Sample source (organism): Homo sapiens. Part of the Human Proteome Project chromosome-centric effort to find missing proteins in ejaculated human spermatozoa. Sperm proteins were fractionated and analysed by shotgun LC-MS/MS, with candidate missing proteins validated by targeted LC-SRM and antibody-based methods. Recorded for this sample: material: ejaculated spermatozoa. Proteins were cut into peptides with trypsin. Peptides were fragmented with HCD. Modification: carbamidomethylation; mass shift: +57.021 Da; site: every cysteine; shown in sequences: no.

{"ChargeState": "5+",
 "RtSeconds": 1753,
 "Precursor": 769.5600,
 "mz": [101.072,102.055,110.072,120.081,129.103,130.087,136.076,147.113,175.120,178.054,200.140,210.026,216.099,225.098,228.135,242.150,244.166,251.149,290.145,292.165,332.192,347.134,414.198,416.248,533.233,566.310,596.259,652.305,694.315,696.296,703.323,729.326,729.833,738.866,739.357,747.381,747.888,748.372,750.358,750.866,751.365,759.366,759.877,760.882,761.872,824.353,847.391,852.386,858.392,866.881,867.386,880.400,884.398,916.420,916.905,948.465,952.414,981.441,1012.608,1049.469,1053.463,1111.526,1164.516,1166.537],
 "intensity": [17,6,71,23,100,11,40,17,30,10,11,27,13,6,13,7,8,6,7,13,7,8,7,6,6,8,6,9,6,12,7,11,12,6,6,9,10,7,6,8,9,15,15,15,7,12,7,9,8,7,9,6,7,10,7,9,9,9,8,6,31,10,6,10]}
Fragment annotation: immonium Q at 101.072 | immonium E at 102.055 | immonium H at 110.072 | immonium Y at 136.076 | y1+ at 175.120 | y2+ at 290.145 | b2+ at 292.165 | int VAQD at 414.198 | y4+ at 533.233 | b11++ at 652.305 | y5+ at 696.296 | y6+ at 824.353 | b22+++ at 847.391 | b7+ at 852.386 | y14++ at 866.881 | y14++ isotope at 867.386 | y15++ at 916.420 | y7+ at 952.414 | y17++ at 1049.469 | y8+ at 1053.463 | y19++ at 1164.516 | y9+ at 1166.537
Best hit: YKQESSESHNIVITEHEVAQDDHLTQQYNEDR via the M+1 peak
Confidence in the match: 0.85
PTMs: none; Chemical formula: C161H244N48O62; Explained intensity: 40%; Backbone bonds with an ion: 16 of 31; From protein: Semenogelin-2 (SEMG2, Q02383); Position in protein: 546-577; Species: Homo sapiens